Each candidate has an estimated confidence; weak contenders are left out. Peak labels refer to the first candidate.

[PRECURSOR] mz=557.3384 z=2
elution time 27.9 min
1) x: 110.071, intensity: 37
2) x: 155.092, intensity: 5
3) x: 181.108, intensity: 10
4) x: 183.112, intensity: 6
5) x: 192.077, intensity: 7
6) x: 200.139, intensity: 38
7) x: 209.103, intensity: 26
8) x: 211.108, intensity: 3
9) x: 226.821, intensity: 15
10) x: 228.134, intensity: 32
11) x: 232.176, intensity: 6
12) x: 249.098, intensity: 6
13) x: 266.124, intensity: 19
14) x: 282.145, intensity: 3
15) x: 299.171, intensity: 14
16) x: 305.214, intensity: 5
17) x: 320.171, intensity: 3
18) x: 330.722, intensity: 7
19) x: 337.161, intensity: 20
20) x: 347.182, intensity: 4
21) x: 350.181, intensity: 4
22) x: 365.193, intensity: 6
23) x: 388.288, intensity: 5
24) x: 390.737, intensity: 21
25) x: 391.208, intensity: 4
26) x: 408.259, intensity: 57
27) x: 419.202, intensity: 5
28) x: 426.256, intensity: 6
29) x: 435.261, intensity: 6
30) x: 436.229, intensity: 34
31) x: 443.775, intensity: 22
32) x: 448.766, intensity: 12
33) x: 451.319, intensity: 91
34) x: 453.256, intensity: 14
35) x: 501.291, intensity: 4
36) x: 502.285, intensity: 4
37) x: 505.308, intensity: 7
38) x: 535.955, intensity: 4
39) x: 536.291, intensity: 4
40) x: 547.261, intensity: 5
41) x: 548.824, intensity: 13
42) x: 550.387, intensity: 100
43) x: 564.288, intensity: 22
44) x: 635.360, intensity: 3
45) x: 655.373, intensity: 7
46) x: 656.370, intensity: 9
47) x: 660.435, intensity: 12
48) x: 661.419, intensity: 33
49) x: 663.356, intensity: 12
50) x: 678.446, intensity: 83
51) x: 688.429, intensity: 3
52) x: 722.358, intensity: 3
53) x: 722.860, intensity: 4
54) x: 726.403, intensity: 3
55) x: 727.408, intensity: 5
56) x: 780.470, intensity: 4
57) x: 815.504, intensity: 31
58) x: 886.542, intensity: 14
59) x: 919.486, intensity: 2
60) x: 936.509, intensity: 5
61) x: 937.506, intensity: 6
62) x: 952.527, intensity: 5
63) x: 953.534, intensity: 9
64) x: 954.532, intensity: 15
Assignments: 110.071 -> immonium H, 181.108 -> internal AH-CO, 200.139 -> a2, 209.103 -> internal AH, 211.108 -> b2-NH3, 228.134 -> b2, 266.124 -> internal HQ, 282.145 -> b3-NH3, 299.171 -> b3, 305.214 -> intact tag, 337.161 -> internal AHQ, 365.193 -> internal HQV, 408.259 -> y4²⁺, 419.202 -> b4-NH3, 435.261 -> y5-NH3²⁺, 436.229 -> b4, 443.775 -> y5²⁺, 451.319 -> y1, 536.291 -> a5, 547.261 -> b5-NH3, 548.824 -> p-NH3²⁺, 550.387 -> y2, 564.288 -> b5, 635.360 -> a6, 660.435 -> y3-H2O, 661.419 -> y3-NH3, 663.356 -> b6, 678.446 -> y3, 815.504 -> y4, 886.542 -> y5
Proposed peptide: NIAHQVK[+304.2071] (prob. 95%)
PTMs: a TMTpro tag on K7; Calculated mass: 1112.6627 Da; Precursor mass error: -0.4 ppm; Matched intensity: 77%

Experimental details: Enzyme: trypsin. Data acquired on Orbitrap Fusion Lumos.